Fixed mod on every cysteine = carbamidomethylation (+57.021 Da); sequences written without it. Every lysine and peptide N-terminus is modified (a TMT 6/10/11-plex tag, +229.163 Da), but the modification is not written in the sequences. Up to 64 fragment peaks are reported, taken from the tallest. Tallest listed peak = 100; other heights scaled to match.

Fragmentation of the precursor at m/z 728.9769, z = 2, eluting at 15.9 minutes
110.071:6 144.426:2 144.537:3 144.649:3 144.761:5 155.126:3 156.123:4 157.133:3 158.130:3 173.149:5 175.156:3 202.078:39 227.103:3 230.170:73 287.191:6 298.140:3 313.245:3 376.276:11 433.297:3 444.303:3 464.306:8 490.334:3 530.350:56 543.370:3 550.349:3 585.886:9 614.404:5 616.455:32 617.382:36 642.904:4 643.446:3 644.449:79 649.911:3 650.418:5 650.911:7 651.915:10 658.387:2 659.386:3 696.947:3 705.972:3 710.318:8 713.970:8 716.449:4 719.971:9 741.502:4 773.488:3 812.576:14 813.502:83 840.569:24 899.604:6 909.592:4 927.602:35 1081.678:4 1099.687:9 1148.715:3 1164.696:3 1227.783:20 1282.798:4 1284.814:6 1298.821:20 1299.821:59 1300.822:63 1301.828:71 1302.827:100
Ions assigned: 376.28 y1+ +K | 433.30 y2+ +G | 530.35 y3+ +P | 617.38 y4+ +S | 716.45 y5+ +V | 813.50 y6+ +P | 585.89 y7++ +K | 287.19 b1+ +G | 644.45 b2+ +K | 741.50 b3+ +P | 840.57 b4+ +V | 927.60 b5+ +S | 464.31 b5++ | 1081.68 b7+ +PG | 909.59 b5-H2O+ | 616.46 a2+ | 812.58 a4+ | 899.60 a5+ | 719.97 precursor-H2O++ | 230.17 cleaved tag
Candidates:
#1 GKPVSPGK (firm, 99%)
Formula: C58[13C]12H120N13[15N]3O16
Monoisotopic mass: 1455.9382 Da
Mass error: +0.7 ppm
Termini: one end was not made by the enzyme

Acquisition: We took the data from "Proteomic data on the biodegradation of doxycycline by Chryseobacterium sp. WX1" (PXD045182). The sample is from Chryseobacterium sp. P567. Sample conditions: strain: WX1; material: cells; time: 24 h; medium: doxycycline degradation medium. Proteolysis: trypsin. For these measurements the instrument was Orbitrap Exploris 480 and fragmentation was done by HCD.